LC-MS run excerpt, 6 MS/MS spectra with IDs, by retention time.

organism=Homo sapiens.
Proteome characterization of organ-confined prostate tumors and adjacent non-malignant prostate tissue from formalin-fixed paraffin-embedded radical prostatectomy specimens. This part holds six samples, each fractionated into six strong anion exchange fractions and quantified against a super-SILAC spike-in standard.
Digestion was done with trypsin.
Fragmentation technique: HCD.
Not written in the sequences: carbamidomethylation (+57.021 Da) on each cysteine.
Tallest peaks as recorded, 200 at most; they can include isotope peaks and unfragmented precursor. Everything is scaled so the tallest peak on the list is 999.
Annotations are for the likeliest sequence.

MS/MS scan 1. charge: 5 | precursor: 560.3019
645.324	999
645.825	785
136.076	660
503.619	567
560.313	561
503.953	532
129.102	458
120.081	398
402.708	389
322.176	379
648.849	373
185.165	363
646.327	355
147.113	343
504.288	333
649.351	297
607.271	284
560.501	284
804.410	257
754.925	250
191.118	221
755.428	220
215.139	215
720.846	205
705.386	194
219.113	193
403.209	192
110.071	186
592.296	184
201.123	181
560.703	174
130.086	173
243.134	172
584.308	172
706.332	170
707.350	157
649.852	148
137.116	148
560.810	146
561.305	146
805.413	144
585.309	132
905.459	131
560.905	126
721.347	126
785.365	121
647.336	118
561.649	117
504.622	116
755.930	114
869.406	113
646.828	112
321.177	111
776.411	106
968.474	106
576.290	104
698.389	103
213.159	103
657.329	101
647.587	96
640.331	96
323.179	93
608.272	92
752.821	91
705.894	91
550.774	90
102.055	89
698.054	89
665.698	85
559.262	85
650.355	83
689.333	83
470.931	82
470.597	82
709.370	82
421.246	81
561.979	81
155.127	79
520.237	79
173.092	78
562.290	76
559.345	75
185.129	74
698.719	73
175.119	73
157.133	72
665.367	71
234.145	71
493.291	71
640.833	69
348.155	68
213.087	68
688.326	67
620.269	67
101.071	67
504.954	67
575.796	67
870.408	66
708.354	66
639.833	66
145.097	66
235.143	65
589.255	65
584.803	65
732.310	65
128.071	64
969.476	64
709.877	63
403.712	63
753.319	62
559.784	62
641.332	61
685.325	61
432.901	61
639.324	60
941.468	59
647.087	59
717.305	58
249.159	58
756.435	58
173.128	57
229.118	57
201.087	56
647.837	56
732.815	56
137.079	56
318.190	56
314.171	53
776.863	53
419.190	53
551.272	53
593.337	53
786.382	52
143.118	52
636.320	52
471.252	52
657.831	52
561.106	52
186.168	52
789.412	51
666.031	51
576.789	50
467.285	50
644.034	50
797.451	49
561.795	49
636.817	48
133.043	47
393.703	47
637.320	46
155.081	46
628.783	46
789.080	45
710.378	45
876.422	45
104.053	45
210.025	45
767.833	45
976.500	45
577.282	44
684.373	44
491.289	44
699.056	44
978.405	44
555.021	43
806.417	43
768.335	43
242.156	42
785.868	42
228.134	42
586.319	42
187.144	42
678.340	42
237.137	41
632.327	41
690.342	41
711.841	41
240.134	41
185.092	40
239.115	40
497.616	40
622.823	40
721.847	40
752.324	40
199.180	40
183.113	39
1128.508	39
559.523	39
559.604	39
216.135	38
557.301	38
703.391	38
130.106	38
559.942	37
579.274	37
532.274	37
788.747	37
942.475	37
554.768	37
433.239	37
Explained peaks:
* 147.113 = y1+ +K
* 234.145 = y2+ +S
* 321.177 = y3+ +S
* 707.350 = y7+
* 804.410 = y8+ +P
* 402.708 = y8++
* 941.468 = y9+ +H
* 648.849 = y12++ +KQV
* 432.901 = y12+++
* 705.386 = y13++ +L
* 470.597 = y13+++
* 754.925 = y14++ +V
* 503.619 = y14+++
* 645.324 = b10++
* 665.367 = b16+++
* 788.747 = b20+++
* 129.102 = y1-H2O+
* 130.086 = y1-NH3+
* 216.135 = y2-H2O+
* 237.137 = y5-H2O++
* 393.703 = y8-H2O++
* 575.796 = y11-H2O++
* 576.290 = y11-NH3++
* 640.331 = y12-NH3++
* 185.092 = b3-H2O++
* 636.320 = b10-H2O++
* 143.118 = a1+
* 173.128 = internal IS-CO
* 183.113 = internal IS-H2O
* 185.165 = internal VL-CO
* 201.123 = internal IS
* 213.087 = internal PD
* 213.159 = internal VL
* 228.134 = internal QV
* 493.291 = internal KQVH
* 101.071 = Q immonium
* 102.055 = E immonium
* 110.071 = H immonium
* 136.076 = Y immonium
* 130.106 = y1-H2O+ iso1
* 137.079 = Y immonium iso1
* 186.168 = internal VL-CO iso1
* 403.209 = y8++ iso1
* 403.712 = y8++ iso2
* 433.239 = y12+++ iso1
* 470.931 = y13+++ iso1
* 503.953 = y14+++ iso1
* 504.288 = y14+++ iso2
* 504.622 = y14+++ iso3
* 576.789 = y11-NH3++ iso1
* 636.817 = b10-H2O++ iso1
* 637.320 = b10-H2O++ iso2
* 640.833 = y12-NH3++ iso1
* 641.332 = y12-NH3++ iso2
* 645.825 = b10++ iso1
* 646.327 = b10++ iso2
* 646.828 = b10++ iso3
* 649.351 = y12++ iso1
* 649.852 = y12++ iso2
* 650.355 = y12++ iso3
* 665.698 = b16+++ iso1
* 666.031 = b16+++ iso2
* 705.894 = y13++ iso1
* 708.354 = y7+ iso1
* 755.428 = y14++ iso1
* 755.930 = y14++ iso2
* 756.435 = y14++ iso3
* 789.080 = b20+++ iso1
* 789.412 = b20+++ iso2
* 805.413 = y8+ iso1
* 806.417 = y8+ iso2
* 942.475 = y9+ iso1
Proposed peptides:
1. [Acetyl]-KESYSVYVYKVLKQVHPDTGISSK (confidence 0.90)
Elemental formula: C128H201N31O39
Calculated monoisotopic mass: 2796.4698 Da
Bonds covered: 10 of 23
Observed mass: 2796.473 Da

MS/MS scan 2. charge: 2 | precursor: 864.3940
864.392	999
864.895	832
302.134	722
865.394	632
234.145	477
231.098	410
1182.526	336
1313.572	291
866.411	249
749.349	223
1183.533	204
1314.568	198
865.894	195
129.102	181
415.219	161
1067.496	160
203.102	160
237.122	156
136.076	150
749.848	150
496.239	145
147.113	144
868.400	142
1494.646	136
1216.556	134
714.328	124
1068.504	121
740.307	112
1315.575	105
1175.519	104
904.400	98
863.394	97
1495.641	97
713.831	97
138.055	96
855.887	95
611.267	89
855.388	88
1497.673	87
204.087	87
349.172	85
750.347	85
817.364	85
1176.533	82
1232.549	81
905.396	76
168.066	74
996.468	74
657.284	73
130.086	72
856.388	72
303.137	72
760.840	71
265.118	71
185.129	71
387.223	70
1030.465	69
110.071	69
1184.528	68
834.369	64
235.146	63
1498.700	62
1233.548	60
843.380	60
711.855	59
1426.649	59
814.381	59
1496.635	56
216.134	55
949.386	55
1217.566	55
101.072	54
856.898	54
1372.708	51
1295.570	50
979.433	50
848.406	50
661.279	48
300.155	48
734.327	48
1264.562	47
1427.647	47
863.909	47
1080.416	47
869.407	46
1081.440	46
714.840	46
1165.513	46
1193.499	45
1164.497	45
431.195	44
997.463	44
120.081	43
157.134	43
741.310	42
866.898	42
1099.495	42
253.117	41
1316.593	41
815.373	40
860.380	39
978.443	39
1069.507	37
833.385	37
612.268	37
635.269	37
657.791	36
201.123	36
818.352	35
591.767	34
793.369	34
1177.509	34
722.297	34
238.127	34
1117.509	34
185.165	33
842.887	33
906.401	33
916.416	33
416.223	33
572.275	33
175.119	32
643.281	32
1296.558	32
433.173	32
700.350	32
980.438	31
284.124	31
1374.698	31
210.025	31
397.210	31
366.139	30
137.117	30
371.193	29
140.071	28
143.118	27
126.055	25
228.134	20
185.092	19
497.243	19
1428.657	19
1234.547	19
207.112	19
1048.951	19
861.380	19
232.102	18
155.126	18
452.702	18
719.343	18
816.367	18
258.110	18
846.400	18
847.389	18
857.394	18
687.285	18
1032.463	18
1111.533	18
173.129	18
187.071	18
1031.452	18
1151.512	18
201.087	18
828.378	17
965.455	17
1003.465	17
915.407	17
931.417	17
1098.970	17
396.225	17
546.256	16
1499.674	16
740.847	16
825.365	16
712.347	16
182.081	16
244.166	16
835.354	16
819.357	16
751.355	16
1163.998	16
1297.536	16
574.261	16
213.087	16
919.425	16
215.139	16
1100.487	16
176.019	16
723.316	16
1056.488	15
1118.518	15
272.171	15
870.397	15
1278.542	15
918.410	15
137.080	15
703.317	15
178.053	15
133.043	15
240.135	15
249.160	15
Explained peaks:
* 147.113 = y1+ +K
* 234.145 = y2+ +S
* 349.172 = y3+ +N[Deamidated]
* 496.239 = y4+ +F
* 611.267 = y5+ +D
* 740.307 = y6+ +E
* 868.400 = y7+ +K
* 996.468 = y8+ +Q
* 1067.496 = y9+ +A
* 1182.526 = y10+ +D
* 591.767 = y10++
* 1313.572 = y11+ +M
* 657.284 = y11++
* 1426.649 = y12+ +L
* 713.831 = y12++
* 1497.673 = y13+ +A
* 749.349 = y13++
* 231.098 = b2+ +TE
* 302.134 = b3+ +A
* 415.219 = b4+ +L
* 546.256 = b5+ +M
* 661.279 = b6+ +D
* 860.380 = b8+ +AQ
* 1117.509 = b10+ +KE
* 1232.549 = b11+ +D
* 1494.646 = b13+ +FN[Deamidated]
* 129.102 = y1-H2O+
* 130.086 = y1-NH3+
* 216.134 = y2-H2O+
* 722.297 = y6-H2O+
* 978.443 = y8-H2O+
* 979.433 = y8-NH3+
* 1165.513 = y10-NH3+
* 1295.570 = y11-H2O+
* 213.087 = b2-H2O+
* 284.124 = b3-H2O+
* 397.210 = b4-H2O+
* 643.281 = b6-H2O+
* 1099.495 = b10-H2O+
* 203.102 = a2+
* 387.223 = a4+
* 855.388 = precursor-H2O++
* 864.392 = precursor++
* 157.134 = internal AL-CO
* 185.129 = internal AL
* 187.071 = internal DA
* 201.087 = internal EA
* 431.195 = internal ALMD
* 101.072 = Q immonium
* 120.081 = F immonium
* 232.102 = b2+ iso1
* 235.146 = y2+ iso1
* 303.137 = b3+ iso1
* 416.223 = b4+ iso1
* 497.243 = y4+ iso1
* 612.268 = y5+ iso1
* 657.791 = y11++ iso1
* 714.328 = y12++ iso1
* 741.310 = y6+ iso1
* 749.848 = y13++ iso1
* 750.347 = y13++ iso2
* 855.887 = precursor-H2O++ iso1
* 856.388 = precursor-H2O++ iso2
* 856.898 = precursor-H2O++ iso3
* 861.380 = b8+ iso1
* 864.895 = precursor++ iso1
* 865.394 = precursor++ iso2
* 865.894 = precursor++ iso3
* 869.407 = y7+ iso1
* 980.438 = y8-NH3+ iso1
* 997.463 = y8+ iso1
* 1068.504 = y9+ iso1
* 1069.507 = y9+ iso2
* 1118.518 = b10+ iso1
* 1183.533 = y10+ iso1
* 1184.528 = y10+ iso2
* 1233.548 = b11+ iso1
* 1234.547 = b11+ iso2
* 1314.568 = y11+ iso1
* 1315.575 = y11+ iso2
* 1427.647 = y12+ iso1
* 1428.657 = y12+ iso2
* 1495.641 = b13+ iso1
* 1496.635 = b13+ iso2
Proposed peptides:
1. TEALMDAQKEDFN[Deamidated]SK (confidence 0.99)
Elemental formula: C72H114N18O29S
Calculated monoisotopic mass: 1726.7720 Da
Bonds covered: 13 of 14
Protein's organism: Homo sapiens
Observed mass: 1726.773 Da

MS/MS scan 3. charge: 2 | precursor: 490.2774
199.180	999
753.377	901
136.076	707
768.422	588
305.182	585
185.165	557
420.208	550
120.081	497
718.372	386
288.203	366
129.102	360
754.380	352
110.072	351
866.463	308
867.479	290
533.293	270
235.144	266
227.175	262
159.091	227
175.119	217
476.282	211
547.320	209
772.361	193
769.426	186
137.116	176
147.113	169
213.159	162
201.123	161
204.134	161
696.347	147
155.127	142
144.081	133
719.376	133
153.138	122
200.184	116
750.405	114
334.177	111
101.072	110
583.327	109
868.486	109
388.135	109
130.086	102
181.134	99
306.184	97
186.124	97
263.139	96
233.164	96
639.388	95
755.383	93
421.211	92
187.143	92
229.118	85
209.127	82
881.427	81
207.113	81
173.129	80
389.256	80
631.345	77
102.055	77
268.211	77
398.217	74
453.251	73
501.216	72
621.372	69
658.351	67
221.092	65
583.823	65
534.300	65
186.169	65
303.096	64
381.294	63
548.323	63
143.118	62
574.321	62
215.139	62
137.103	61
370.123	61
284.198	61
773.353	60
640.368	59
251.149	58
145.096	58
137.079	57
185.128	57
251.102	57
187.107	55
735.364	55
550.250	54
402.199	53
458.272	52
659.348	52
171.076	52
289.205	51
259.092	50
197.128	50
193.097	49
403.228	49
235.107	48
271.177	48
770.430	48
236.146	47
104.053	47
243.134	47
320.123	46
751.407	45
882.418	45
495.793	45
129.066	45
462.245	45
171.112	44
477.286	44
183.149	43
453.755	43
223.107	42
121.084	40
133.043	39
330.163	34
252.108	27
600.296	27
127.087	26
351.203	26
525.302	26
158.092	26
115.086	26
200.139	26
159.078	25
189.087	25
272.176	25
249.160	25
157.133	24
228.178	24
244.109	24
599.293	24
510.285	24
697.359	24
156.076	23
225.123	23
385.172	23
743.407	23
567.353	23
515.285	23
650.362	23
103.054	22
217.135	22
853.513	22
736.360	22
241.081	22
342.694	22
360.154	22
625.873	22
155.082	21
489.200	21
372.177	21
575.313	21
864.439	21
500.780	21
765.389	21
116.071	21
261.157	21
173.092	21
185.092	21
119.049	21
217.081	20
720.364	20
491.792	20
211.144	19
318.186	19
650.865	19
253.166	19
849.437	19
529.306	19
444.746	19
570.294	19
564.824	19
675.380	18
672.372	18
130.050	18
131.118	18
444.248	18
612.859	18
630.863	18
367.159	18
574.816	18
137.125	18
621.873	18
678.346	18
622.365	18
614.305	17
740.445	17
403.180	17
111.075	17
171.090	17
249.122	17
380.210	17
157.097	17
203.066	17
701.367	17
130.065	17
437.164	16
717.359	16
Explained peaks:
* 147.113 = y1+ +K
* 204.134 = y2+ +G
* 305.182 = y3+ +T
* 420.208 = y4+ +N[Deamidated]
* 533.293 = y5+ +I
* 753.377 = y7+ +GY
* 866.463 = y8+ +L
* 227.175 = b2+ +IL
* 284.198 = b3+ +G
* 129.102 = y1-H2O+
* 130.086 = y1-NH3+
* 186.124 = y2-H2O+
* 187.107 = y2-NH3+
* 402.199 = y4-H2O+
* 403.180 = y4-NH3+
* 515.285 = y5-H2O+
* 678.346 = y6-H2O+
* 735.364 = y7-H2O+
* 849.437 = y8-NH3+
* 658.351 = b6-NH3+
* 199.180 = a2+
* 330.163 = internal IN[Deamidated]T
* 334.177 = internal LGY
* 136.076 = Y immonium
* 137.079 = Y immonium iso1
* 200.184 = a2+ iso1
* 228.178 = b2+ iso1
* 306.184 = y3+ iso1
* 421.211 = y4+ iso1
* 534.300 = y5+ iso1
* 754.380 = y7+ iso1
* 755.383 = y7+ iso2
Proposed peptides:
1. ILGYIN[Deamidated]TGK (confidence 0.99)
Elemental formula: C45H74N10O14
Calculated monoisotopic mass: 978.5386 Da
Bonds covered: 8 of 8
Protein's organism: Homo sapiens
Observed mass: 978.540 Da

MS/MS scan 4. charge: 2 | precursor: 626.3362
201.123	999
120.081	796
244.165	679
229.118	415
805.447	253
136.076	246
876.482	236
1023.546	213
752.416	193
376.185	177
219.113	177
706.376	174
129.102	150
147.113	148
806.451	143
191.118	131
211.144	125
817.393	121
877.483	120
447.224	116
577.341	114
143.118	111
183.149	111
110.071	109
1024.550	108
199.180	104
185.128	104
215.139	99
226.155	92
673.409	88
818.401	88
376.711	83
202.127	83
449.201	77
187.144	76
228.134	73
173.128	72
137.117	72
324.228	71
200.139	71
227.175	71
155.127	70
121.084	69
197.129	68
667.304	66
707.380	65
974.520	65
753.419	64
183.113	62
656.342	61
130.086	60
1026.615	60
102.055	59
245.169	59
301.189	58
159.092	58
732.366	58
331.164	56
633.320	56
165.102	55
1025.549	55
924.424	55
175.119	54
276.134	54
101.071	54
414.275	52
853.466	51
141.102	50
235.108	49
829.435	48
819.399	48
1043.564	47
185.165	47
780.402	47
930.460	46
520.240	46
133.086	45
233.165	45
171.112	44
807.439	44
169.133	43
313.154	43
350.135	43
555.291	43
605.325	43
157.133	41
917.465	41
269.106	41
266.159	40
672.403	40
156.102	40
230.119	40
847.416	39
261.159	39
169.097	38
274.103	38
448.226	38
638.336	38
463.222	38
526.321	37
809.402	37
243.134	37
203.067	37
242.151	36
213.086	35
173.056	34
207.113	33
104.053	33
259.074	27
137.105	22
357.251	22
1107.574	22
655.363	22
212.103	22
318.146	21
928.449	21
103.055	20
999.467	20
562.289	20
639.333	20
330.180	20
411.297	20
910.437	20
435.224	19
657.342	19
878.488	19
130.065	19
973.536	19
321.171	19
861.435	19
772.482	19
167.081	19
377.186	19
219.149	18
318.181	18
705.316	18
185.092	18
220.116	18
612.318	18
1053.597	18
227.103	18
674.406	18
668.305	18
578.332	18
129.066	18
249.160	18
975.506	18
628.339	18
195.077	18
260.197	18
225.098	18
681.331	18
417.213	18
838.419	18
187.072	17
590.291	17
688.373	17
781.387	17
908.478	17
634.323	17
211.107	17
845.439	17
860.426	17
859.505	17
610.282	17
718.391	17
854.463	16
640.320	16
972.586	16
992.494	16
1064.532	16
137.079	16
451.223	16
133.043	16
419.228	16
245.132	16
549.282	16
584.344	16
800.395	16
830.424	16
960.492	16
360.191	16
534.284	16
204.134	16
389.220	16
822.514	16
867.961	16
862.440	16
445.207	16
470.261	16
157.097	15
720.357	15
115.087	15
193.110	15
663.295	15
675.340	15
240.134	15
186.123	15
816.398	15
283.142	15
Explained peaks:
* 147.113 = y1+ +K
* 244.165 = y2+ +P
* 357.251 = y3+ +I
* 414.275 = y4+ +G
* 577.341 = y5+ +Y
* 706.376 = y6+ +E
* 805.447 = y7+ +V
* 876.482 = y8+ +A
* 1023.546 = y9+ +F
* 229.118 = b2+ +DI
* 376.185 = b3+ +F
* 447.224 = b4+ +A
* 675.340 = b6+ +VE
* 129.102 = y1-H2O+
* 130.086 = y1-NH3+
* 226.155 = y2-H2O+
* 688.373 = y6-H2O+
* 211.107 = b2-H2O+
* 201.123 = a2+
* 419.228 = a4+
* 143.118 = internal AV-CO
* 171.112 = internal AV
* 183.149 = internal IP-CO
* 191.118 = internal FA-CO
* 211.144 = internal IP
* 219.113 = internal FA
* 233.165 = internal IF-CO
* 261.159 = internal IF
* 318.181 = internal FAV
* 350.135 = internal EYG
* 449.201 = internal VEYG
* 463.222 = internal AVEY
* 102.055 = E immonium
* 120.081 = F immonium
* 136.076 = Y immonium
* 121.084 = F immonium iso1
* 137.079 = Y immonium iso1
* 202.127 = a2+ iso1
* 220.116 = internal FA iso1
* 230.119 = b2+ iso1
* 245.169 = y2+ iso1
* 377.186 = b3+ iso1
* 448.226 = b4+ iso1
* 707.380 = y6+ iso1
* 806.451 = y7+ iso1
* 877.483 = y8+ iso1
* 878.488 = y8+ iso2
* 1024.550 = y9+ iso1
* 1025.549 = y9+ iso2
Proposed peptides:
1. DIFAVEYGIPK (confidence 0.99)
Elemental formula: C60H90N12O17
Calculated monoisotopic mass: 1250.6547 Da
Bonds covered: 9 of 10
Protein's organism: Homo sapiens
Observed mass: 1250.658 Da

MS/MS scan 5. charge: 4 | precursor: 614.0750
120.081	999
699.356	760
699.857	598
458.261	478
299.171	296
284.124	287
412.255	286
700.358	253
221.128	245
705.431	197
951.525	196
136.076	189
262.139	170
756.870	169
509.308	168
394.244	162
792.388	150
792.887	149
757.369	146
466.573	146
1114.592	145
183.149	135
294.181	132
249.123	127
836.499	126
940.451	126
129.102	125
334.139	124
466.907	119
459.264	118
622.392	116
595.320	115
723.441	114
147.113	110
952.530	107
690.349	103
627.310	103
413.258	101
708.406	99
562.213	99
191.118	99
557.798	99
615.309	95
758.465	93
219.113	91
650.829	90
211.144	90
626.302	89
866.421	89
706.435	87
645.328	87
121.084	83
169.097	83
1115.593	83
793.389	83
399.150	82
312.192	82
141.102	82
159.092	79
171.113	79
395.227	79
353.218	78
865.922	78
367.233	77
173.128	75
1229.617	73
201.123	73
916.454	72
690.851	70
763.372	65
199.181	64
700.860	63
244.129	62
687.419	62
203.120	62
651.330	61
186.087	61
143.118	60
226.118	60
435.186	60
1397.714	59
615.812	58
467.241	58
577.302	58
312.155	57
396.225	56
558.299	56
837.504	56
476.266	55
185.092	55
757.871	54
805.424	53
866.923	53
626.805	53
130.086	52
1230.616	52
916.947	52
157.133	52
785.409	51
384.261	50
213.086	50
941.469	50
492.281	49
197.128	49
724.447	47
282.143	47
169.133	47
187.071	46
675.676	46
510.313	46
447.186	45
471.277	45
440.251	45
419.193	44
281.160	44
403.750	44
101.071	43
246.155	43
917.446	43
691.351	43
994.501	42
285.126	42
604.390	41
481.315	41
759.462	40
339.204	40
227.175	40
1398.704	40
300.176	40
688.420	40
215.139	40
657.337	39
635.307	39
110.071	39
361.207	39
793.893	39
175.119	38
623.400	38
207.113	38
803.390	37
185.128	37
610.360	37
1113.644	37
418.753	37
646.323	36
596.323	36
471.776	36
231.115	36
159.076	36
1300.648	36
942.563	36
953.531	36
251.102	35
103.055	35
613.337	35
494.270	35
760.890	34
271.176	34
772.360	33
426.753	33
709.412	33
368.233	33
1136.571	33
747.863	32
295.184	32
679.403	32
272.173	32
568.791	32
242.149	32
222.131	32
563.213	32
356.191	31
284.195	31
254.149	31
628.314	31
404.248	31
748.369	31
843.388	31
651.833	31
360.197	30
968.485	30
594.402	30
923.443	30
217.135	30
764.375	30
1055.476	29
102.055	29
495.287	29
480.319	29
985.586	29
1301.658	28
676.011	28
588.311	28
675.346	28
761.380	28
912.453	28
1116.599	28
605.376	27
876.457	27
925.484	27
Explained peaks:
* 147.113 = y1+ +K
* 262.139 = y2+ +D
* 361.207 = y3+ +V
* 458.261 = y4+ +P
* 595.320 = y5+ +H
* 708.406 = y6+ +I
* 836.499 = y7+ +K
* 418.753 = y7++
* 951.525 = y8+ +N[Deamidated]
* 476.266 = y8++
* 1114.592 = y9+ +Y
* 557.798 = y9++
* 1229.617 = y10+ +D
* 1300.648 = y11+ +A
* 650.829 = y11++
* 1397.714 = y12+ +P
* 699.356 = y12++
* 466.573 = y12+++
* 756.870 = y13++ +D
* 792.388 = y14++ +A
* 865.922 = y15++ +F
* 916.454 = y16++ +T
* 186.087 = b2+ +QG
* 299.171 = b3+ +L
* 412.255 = b4+ +L
* 509.308 = b5+ +P
* 622.392 = b6+ +L
* 723.441 = b7+ +T
* 129.102 = y1-H2O+
* 130.086 = y1-NH3+
* 244.129 = y2-H2O+
* 440.251 = y4-H2O+
* 690.349 = y12-H2O++
* 747.863 = y13-H2O++
* 281.160 = b3-H2O+
* 282.143 = b3-NH3+
* 394.244 = b4-H2O+
* 395.227 = b4-NH3+
* 492.281 = b5-NH3+
* 705.431 = b7-H2O+
* 101.071 = a1+
* 271.176 = a3+
* 384.261 = a4+
* 481.315 = a5+
* 141.102 = internal PA-CO
* 143.118 = internal GL-CO
* 159.076 = internal AD-CO
* 169.097 = internal PA
* 169.133 = internal PV-CO
* 171.113 = internal GL
* 183.149 = internal LP-CO
* 185.092 = internal DP-CO
* 187.071 = internal AD
* 191.118 = internal FA-CO
* 197.128 = internal PV
* 199.181 = internal LL-CO
* 211.144 = internal LP
* 213.086 = internal DP
* 215.139 = internal LT
* 219.113 = internal FA
* 221.128 = internal TF-CO
* 227.175 = internal LL
* 231.115 = internal TF-H2O
* 249.123 = internal TF
* 284.124 = internal ADP
* 284.195 = internal GLL
* 294.181 = internal PLT-H2O
* 312.155 = internal PVD
* 312.192 = internal PLT
* 334.139 = internal FAD
* 399.150 = internal DPAD
* 435.186 = internal TFAD
* 447.186 = internal PADY
* 459.264 = internal PLTF
* 494.270 = internal N[Deamidated]KIH
* 562.213 = internal PADYN[Deamidated]
* 645.328 = internal PLTFAD
* 110.071 = H immonium
* 120.081 = F immonium
* 136.076 = Y immonium
* 121.084 = F immonium iso1
* 222.131 = internal TF-CO iso1
* 285.126 = internal ADP iso1
* 295.184 = internal PLT-H2O iso1
* 300.176 = b3+ iso1
* 413.258 = b4+ iso1
* 466.907 = y12+++ iso1
* 467.241 = y12+++ iso2
* 510.313 = b5+ iso1
* 558.299 = y9++ iso1
* 563.213 = internal PADYN[Deamidated] iso1
* 596.323 = y5+ iso1
* 623.400 = b6+ iso1
* 651.330 = y11++ iso1
* 651.833 = y11++ iso2
* 690.851 = y12-H2O++ iso1
* 691.351 = y12-H2O++ iso2
* 699.857 = y12++ iso1
* 700.358 = y12++ iso2
* 700.860 = y12++ iso3
* 706.435 = b7-H2O+ iso1
* 709.412 = y6+ iso1
* 724.447 = b7+ iso1
* 748.369 = y13-H2O++ iso1
* 757.369 = y13++ iso1
* 757.871 = y13++ iso2
* 792.887 = y14++ iso1
* 793.389 = y14++ iso2
* 793.893 = y14++ iso3
* 837.504 = y7+ iso1
* 866.421 = y15++ iso1
* 866.923 = y15++ iso2
* 952.530 = y8+ iso1
* 953.531 = y8+ iso2
* 1115.593 = y9+ iso1
* 1116.599 = y9+ iso2
* 1230.616 = y10+ iso1
* 1301.658 = y11+ iso1
Proposed peptides:
1. QGLLPLTFADPADYN[Deamidated]KIHPVDK (confidence 0.99)
Elemental formula: C113H173N27O34
Calculated monoisotopic mass: 2452.2638 Da
Bonds covered: 20 of 21
Protein's organism: Homo sapiens
Observed mass: 2452.271 Da

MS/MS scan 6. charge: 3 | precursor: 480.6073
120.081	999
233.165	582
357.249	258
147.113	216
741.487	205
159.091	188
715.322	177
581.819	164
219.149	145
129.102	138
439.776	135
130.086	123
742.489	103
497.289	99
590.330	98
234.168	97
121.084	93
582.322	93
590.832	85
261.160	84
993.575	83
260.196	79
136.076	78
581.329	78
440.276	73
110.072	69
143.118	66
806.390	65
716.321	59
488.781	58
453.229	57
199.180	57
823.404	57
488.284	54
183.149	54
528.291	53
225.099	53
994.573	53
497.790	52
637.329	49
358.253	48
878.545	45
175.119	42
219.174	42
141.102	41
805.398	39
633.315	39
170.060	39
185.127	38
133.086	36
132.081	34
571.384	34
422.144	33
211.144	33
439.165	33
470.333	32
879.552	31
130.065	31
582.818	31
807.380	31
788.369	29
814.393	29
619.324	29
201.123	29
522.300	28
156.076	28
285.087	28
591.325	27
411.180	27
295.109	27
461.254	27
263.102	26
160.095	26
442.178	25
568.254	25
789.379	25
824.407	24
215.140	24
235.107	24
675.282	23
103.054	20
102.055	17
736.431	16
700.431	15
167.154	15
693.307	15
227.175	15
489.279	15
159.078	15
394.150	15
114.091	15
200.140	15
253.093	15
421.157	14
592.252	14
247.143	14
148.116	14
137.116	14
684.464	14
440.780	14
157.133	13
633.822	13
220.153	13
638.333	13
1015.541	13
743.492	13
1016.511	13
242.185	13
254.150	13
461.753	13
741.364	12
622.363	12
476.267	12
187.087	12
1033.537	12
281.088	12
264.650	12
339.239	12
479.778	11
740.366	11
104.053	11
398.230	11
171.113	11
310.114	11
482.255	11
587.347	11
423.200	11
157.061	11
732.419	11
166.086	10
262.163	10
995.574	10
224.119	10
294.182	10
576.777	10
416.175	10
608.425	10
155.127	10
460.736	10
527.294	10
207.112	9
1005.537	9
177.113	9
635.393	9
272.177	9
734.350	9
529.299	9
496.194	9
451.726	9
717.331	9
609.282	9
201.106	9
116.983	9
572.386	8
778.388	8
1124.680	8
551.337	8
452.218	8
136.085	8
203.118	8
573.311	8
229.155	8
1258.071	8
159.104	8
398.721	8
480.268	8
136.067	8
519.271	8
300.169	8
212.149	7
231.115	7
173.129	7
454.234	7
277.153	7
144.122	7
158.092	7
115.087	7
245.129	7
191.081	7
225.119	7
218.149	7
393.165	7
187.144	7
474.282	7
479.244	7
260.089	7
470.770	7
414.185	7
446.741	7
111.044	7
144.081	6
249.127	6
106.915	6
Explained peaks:
* 147.113 = y1+ +K
* 260.196 = y2+ +L
* 357.249 = y3+ +P
* 470.333 = y4+ +L
* 571.384 = y5+ +T
* 684.464 = y6+ +I
* 741.487 = y7+ +G
* 878.545 = y8+ +H
* 439.776 = y8++
* 993.575 = y9+ +N[Deamidated]
* 497.289 = y9++
* 590.330 = y10++ +W
* 261.160 = b2+ +FI
* 129.102 = y1-H2O+
* 130.086 = y1-NH3+
* 242.185 = y2-H2O+
* 339.239 = y3-H2O+
* 488.284 = y9-H2O++
* 488.781 = y9-NH3++
* 581.329 = y10-H2O++
* 581.819 = y10-NH3++
* 233.165 = a2+
* 143.118 = internal GI-CO
* 171.113 = internal GI
* 183.149 = internal LP-CO
* 187.144 = internal IT-CO
* 211.144 = internal LP
* 215.140 = internal IT
* 225.099 = internal N[Deamidated]H-CO
* 253.093 = internal N[Deamidated]H
* 272.177 = internal IW-CO
* 300.169 = internal IW
* 310.114 = internal N[Deamidated]HG
* 423.200 = internal N[Deamidated]HGI
* 496.194 = internal WN[Deamidated]HG
* 110.072 = H immonium
* 120.081 = F immonium
* 159.091 = W immonium
* 121.084 = F immonium iso1
* 144.122 = internal GI-CO iso1
* 148.116 = y1+ iso1
* 160.095 = W immonium iso1
* 212.149 = internal LP iso1
* 234.168 = a2+ iso1
* 262.163 = b2+ iso1
* 358.253 = y3+ iso1
* 440.276 = y8++ iso1
* 440.780 = y8++ iso2
* 489.279 = y9-NH3++ iso1
* 497.790 = y9++ iso1
* 572.386 = y5+ iso1
* 582.322 = y10-NH3++ iso1
* 582.818 = y10-NH3++ iso2
* 590.832 = y10++ iso1
* 742.489 = y7+ iso1
* 743.492 = y7+ iso2
* 879.552 = y8+ iso1
* 994.573 = y9+ iso1
* 995.574 = y9+ iso2
Proposed peptides:
1. FIWN[Deamidated]HGITLPLK (confidence 0.99)
Elemental formula: C71H106N16O16
Calculated monoisotopic mass: 1438.7973 Da
Bonds covered: 10 of 11
Protein's organism: Homo sapiens
Observed mass: 1438.800 Da